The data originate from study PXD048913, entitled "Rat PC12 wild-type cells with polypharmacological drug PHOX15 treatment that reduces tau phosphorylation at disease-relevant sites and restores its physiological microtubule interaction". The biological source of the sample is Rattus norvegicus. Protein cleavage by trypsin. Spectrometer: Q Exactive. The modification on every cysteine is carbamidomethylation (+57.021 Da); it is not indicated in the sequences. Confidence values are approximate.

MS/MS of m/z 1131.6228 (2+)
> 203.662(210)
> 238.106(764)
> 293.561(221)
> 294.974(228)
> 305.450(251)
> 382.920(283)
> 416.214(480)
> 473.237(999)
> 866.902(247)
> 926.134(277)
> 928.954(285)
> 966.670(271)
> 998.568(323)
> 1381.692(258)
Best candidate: TSVQVPSPANGIIEALLVPDGGK, 60%; or something else, 40%
Observed mass: 2261.231 Da
Peak identities: 473.24 = y5; 416.21 = b4; 998.57 = y10